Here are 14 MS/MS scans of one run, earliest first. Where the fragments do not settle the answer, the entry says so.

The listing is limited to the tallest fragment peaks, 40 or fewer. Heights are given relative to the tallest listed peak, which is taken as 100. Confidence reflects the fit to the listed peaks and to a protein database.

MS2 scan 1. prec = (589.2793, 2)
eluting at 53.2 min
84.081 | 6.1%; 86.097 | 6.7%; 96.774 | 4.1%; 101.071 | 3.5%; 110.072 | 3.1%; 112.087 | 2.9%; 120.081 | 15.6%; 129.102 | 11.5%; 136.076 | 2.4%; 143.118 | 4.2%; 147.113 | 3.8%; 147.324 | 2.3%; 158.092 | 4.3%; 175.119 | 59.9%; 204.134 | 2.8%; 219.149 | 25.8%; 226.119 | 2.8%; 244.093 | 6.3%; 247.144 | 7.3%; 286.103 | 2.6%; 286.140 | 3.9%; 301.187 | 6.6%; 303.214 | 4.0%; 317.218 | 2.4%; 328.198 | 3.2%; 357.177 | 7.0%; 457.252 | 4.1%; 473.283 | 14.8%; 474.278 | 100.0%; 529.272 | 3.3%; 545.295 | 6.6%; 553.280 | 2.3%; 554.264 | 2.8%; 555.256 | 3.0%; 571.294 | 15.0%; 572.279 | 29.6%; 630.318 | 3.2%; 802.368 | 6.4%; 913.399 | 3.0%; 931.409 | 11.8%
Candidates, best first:
1) FVEGN[Deamidated]SQNPGK (highly likely)
Annotated peaks:
84.081  immonium K-17
101.071  immonium Q
120.081  immonium F
129.102  y1-18
147.113  y1
204.134  y2
219.149  a2
247.144  b2
286.140  int(VEG)
301.187  y3
630.318  y6
802.368  y8
913.399  y9-18
931.409  y9

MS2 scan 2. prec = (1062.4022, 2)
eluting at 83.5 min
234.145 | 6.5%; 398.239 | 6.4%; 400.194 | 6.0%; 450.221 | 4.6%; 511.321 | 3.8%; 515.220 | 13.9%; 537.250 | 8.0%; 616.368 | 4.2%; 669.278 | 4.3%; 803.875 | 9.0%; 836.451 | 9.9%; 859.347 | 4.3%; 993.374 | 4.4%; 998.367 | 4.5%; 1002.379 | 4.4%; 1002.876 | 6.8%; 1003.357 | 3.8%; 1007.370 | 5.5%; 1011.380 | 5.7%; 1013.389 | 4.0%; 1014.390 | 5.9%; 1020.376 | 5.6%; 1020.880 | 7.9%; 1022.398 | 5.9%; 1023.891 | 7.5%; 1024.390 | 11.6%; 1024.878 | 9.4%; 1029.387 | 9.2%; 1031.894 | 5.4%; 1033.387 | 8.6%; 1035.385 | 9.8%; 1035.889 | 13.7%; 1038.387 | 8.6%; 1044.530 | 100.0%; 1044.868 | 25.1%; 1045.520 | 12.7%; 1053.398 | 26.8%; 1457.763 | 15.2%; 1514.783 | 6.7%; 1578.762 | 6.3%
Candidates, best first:
1) QDRDSGAEAEFAEQSSESK and an iron(III) ion in place of three protons (+52.911 Da), position not fixed by the fragments (about even)
Annotated peaks:
234.145  y2
400.194  b3
450.221  y4
515.220  b4
537.250  y5
998.367  y18^2+
1053.398  precursor-18^2+

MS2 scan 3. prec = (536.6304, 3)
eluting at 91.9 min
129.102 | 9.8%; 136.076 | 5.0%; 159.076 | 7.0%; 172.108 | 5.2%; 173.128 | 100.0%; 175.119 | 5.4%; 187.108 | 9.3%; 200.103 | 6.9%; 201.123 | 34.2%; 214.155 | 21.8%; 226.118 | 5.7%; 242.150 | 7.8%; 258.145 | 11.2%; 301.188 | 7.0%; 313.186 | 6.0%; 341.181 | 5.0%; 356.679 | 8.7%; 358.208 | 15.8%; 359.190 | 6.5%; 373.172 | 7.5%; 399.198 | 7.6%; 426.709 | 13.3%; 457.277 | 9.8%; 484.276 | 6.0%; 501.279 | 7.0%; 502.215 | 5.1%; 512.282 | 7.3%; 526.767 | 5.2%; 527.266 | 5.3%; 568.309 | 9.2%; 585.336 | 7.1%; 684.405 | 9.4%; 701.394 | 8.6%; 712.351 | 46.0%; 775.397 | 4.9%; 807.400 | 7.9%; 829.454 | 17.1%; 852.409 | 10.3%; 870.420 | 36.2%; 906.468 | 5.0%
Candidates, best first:
1) EKPQVGE[Carbamidomethyl]VVQVGPGK (less likely)
2) [Carbamidomethyl]-EKPQVGEVVQVGPGK (less likely)
The peaks do not settle the modification site.
Annotated peaks (top candidate):
129.102  y1-18
187.108  y2-17
258.145  b2
301.188  y3
341.181  y4-17
358.208  y4
457.277  y5
512.282  b9^2+
568.309  y6-17
585.336  y6
684.405  y7
807.400  b7-18
906.468  b8-18

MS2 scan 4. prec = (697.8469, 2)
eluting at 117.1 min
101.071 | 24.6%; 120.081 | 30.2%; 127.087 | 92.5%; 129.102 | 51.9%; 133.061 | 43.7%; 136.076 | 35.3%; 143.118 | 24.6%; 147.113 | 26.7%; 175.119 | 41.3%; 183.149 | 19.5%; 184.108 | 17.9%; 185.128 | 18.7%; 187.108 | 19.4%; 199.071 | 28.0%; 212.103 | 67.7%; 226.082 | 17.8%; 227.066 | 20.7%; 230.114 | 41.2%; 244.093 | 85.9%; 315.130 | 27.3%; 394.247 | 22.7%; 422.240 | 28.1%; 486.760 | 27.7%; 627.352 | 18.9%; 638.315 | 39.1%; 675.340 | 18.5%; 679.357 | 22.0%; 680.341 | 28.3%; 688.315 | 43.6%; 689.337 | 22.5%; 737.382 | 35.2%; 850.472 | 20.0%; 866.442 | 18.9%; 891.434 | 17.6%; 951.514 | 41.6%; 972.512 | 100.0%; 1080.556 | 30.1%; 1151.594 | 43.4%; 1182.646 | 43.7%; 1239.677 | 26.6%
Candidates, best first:
1) N[Deamidated]QAETLVYQAEK (more likely than not)
2) NQ[Deamidated]AETLVYQAEK (less likely)
The peaks do not settle the modification site.
Annotated peaks (top candidate):
101.071  immonium Q
129.102  y1-18
136.076  immonium Y
147.113  y1
226.082  b2-18
227.066  b2-17
244.093  b2
315.130  b3
638.315  y5
689.337  precursor-17^2+
737.382  y6
850.472  y7
951.514  y8
1080.556  y9
1151.594  y10

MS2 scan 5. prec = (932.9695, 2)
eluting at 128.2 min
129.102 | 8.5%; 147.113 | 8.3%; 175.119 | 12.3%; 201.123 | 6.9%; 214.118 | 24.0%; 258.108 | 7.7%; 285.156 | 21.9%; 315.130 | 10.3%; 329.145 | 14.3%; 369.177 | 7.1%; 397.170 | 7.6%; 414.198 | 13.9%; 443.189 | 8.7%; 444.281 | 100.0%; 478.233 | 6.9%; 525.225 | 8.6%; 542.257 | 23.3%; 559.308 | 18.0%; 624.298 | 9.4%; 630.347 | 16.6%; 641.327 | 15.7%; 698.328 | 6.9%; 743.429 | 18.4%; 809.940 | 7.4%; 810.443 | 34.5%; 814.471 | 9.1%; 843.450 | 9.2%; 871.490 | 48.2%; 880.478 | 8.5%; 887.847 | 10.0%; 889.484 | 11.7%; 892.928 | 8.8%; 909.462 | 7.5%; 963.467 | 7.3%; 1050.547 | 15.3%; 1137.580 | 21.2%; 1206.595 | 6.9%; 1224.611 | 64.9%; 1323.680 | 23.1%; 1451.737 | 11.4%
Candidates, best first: no reliable match

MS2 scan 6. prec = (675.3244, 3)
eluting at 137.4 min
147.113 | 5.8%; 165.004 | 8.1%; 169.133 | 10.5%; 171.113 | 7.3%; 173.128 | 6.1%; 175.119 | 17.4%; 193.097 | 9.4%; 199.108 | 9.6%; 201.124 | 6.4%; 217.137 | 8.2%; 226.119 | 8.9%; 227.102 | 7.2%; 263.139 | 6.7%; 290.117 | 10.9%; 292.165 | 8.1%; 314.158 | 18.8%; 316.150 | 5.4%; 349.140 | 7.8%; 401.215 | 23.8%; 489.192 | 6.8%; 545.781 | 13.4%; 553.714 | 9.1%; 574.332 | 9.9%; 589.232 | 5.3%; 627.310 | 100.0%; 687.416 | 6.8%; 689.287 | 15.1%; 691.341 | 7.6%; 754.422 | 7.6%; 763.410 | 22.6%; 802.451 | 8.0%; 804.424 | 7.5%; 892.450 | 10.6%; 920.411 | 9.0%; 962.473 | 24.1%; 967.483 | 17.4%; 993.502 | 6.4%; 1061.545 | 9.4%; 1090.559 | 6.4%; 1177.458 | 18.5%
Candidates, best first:
1) LMPQGGYGEPTEGGFNQIK selected as M+1 (highly likely)
Annotated peaks:
147.113  y1
217.137  a2
545.781  y10^2+
763.410  y7
892.450  y8
993.502  y9
1090.559  y10

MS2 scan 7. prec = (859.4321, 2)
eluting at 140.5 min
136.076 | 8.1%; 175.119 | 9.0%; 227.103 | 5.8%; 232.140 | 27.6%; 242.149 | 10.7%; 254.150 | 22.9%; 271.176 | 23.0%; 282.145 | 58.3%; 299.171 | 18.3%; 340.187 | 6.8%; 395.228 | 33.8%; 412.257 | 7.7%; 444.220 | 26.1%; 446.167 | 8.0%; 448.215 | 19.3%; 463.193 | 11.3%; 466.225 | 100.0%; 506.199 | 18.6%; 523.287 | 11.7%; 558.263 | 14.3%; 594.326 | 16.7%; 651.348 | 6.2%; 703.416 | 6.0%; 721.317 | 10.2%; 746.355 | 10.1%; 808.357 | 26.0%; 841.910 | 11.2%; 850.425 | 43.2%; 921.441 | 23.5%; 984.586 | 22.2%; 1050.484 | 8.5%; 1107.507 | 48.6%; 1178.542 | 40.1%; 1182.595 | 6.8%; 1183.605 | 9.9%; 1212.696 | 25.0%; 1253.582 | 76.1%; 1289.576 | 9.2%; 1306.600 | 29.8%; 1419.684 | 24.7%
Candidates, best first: unidentified

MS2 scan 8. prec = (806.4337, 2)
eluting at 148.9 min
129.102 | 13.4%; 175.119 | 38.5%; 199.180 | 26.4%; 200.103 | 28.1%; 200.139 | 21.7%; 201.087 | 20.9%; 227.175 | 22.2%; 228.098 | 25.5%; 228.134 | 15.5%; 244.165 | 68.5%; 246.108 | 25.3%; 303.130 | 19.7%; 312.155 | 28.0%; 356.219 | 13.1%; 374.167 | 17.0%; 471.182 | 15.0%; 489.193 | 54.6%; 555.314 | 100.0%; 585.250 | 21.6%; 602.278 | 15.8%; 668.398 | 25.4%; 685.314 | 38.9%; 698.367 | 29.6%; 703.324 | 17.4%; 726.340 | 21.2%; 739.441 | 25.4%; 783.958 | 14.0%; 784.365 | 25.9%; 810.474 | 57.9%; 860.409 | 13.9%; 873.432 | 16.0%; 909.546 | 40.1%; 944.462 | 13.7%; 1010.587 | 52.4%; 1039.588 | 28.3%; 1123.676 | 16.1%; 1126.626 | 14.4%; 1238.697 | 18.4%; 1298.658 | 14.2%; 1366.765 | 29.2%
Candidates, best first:
1) [Carbamidomethyl]-STGADLTVAALPVDPK (more likely than not)
Annotated peaks:
129.102  y1-18
228.098  b2-18
244.165  y2
246.108  b2
303.130  b3
312.155  int(PVD)
374.167  b4
471.182  b5-18
489.193  b5
555.314  y5
602.278  b6
668.398  y6
685.314  b7-18
703.324  b7
739.441  y7
810.474  y8
873.432  b9
909.546  y9
944.462  b10
1010.587  y10
1123.676  y11
1238.697  y12
1366.765  y14

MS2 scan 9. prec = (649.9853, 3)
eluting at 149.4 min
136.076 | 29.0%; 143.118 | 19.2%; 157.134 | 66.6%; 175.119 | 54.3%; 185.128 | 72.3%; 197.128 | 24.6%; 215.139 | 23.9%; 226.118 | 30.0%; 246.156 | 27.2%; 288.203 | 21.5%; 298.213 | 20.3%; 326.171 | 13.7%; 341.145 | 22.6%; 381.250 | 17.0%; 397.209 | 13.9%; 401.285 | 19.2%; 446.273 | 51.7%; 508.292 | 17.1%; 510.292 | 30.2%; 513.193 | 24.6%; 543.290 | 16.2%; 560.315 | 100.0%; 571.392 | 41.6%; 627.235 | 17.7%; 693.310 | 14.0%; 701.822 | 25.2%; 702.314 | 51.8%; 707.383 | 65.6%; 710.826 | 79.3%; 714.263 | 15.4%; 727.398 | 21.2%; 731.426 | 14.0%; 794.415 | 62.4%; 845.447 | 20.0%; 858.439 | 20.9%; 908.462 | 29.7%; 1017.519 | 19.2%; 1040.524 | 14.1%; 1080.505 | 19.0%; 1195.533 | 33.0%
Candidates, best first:
1) ALLTEPQDGN[Deamidated]NSFNSLAR (highly likely)
2) ALLTEPQDGNN[Deamidated]SFNSLAR (less likely)
The peaks do not settle the modification site.
Annotated peaks (top candidate):
157.134  a2
175.119  y1
185.128  b2
197.128  int(LT-18)
215.139  int(LT)
226.118  int(PQ)
246.156  y2
298.213  b3
341.145  int(PQD)
381.250  b4-18
446.273  y4
510.292  b5-18
513.193  int(PQDGN[Deamidated])
543.290  y5-17
560.315  y5
627.235  int(PQDGN[Deamidated]N)
701.822  y13-18^2+
702.314  y13-17^2+
707.383  y6
710.826  y13^2+
794.415  y7
908.462  y8
1080.505  y10
1195.533  y11

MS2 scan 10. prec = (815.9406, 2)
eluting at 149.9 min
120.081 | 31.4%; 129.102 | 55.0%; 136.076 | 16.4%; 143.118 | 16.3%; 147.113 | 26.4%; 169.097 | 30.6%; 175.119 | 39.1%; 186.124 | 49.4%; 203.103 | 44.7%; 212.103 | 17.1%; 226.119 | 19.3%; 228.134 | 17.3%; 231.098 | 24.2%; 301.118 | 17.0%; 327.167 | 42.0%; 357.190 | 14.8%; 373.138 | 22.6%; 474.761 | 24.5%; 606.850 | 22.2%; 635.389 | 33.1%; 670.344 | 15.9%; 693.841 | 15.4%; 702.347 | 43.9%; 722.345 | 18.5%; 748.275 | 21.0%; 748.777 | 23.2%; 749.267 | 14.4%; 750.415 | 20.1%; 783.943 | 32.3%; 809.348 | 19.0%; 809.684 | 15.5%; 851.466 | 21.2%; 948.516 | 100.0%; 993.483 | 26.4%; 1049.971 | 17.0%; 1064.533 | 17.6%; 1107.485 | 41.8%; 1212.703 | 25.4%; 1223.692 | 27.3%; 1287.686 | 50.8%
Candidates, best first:
1) TGK[Carbamidomethyl]PLM[Oxidation]IIAEDIEK (less likely)
2) [Carbamidomethyl]-TGKPLM[Oxidation]IIAEDIEK (less likely)
The peaks do not settle the modification site.
Annotated peaks (top candidate):
129.102  y1-18
147.113  y1
327.167  b3-17
783.943  precursor-64^2+
1223.692  y11-64
1287.686  y11

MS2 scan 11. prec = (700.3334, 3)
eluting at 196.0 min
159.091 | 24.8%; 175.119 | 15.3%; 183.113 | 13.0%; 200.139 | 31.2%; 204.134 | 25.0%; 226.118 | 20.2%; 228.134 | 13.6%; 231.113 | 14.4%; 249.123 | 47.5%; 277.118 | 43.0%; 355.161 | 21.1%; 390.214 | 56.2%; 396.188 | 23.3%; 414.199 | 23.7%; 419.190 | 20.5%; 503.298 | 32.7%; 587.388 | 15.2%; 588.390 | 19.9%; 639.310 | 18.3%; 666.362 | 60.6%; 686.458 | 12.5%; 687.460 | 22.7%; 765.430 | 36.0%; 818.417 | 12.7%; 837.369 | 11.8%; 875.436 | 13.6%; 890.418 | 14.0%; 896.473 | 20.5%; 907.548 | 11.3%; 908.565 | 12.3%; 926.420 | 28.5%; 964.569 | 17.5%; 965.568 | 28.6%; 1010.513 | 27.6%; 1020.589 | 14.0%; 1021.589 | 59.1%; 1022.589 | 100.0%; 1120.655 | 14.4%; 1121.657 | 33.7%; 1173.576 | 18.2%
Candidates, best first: no peptide assigned

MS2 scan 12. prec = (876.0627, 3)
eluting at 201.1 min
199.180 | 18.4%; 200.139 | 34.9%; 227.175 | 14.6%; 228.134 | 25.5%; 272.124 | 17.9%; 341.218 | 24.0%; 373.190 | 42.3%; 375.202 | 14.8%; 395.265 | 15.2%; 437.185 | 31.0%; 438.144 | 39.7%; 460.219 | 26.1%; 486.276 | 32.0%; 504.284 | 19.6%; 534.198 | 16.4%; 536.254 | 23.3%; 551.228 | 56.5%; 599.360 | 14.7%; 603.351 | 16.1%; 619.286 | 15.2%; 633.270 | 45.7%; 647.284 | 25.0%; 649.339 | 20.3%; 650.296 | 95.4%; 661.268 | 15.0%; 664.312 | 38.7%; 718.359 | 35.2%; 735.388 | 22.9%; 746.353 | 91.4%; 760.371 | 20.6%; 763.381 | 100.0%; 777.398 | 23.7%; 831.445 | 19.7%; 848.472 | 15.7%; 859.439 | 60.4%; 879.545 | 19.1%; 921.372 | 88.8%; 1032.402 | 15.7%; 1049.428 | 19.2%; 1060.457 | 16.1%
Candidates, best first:
1) [Carbamidomethyl]-VDPETGEFAGVFSAIQPSDSDMGGR (less likely)
Annotated peaks:
272.124  b2
921.372  y9
1032.402  y10-17
1049.428  y10
1060.457  b10

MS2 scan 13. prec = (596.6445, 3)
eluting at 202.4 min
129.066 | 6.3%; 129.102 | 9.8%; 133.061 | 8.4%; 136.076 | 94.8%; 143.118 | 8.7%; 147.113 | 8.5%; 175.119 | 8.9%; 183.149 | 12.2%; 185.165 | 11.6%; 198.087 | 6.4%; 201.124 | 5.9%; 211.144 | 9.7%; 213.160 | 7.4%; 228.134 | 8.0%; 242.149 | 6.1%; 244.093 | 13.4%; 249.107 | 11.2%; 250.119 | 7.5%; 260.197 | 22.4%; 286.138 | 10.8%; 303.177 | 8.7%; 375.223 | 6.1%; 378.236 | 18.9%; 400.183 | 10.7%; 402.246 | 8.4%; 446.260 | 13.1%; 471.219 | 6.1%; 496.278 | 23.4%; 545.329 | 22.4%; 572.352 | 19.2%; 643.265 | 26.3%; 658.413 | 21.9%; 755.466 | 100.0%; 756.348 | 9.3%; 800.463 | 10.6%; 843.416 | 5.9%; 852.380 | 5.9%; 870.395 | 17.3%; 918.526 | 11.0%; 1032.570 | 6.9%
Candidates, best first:
1) N[Deamidated]QGGLGDINYPLVADLK (highly likely)
2) NQ[Deamidated]GGLGDINYPLVADLK (less likely)
The peaks do not settle the modification site.
Annotated peaks (top candidate):
129.102  y1-18
136.076  immonium Y
147.113  y1
183.149  int(PL-28)
185.165  int(LV-28)
211.144  int(PL)
213.160  int(LV)
228.134  int(IN)
244.093  b2
260.197  y2
286.138  int(LGD)
375.223  y3
378.236  y7^2+
400.183  int(GDIN)
446.260  y4
471.219  b5
496.278  int(PLVAD)
545.329  y5
643.265  b7
658.413  y6
755.466  y7
756.348  b8
852.380  b9-18
870.395  b9
918.526  y8
1032.570  y9

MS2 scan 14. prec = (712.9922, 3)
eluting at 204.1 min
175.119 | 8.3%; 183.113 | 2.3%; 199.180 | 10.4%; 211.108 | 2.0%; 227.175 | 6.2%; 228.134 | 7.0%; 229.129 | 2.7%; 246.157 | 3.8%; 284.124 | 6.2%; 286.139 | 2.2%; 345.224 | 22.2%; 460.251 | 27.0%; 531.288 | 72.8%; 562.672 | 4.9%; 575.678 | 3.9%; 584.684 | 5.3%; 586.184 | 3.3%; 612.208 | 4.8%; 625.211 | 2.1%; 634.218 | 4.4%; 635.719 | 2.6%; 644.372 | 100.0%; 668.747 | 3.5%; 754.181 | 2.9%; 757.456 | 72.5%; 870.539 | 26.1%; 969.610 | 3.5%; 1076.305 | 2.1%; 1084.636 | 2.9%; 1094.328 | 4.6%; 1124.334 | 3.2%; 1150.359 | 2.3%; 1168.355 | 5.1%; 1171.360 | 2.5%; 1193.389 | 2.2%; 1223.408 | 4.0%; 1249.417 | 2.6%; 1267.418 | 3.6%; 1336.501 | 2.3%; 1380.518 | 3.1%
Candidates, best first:
1) LNTEGDDSPADVLILADVAR with an iron(III) ion in place of three protons (+52.911 Da) (unlocalised) (highly likely)
Annotated peaks:
175.119  y1
199.180  int(LI-28)
211.108  b2-17
227.175  int(LI)
228.134  b2
229.129  y2-17
246.157  y2
284.124  int(PAD)
286.139  int(ADV)
345.224  y3
460.251  y4
531.288  y5
644.372  y6
757.456  y7
870.539  y8
969.610  y9
1084.636  y10
1150.359  b11-18
1168.355  b11
1249.417  b12-18
1267.418  b12
1380.518  b13

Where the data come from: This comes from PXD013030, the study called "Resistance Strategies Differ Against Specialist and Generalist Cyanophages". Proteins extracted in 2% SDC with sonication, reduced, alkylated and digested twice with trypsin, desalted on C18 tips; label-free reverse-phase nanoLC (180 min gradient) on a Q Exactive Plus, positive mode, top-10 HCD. Conditions of this sample: organism: Synechococcus; treatment: cyanophage infection. Proteins were subjected to digestion with trypsin. Fragment ions were generated by HCD.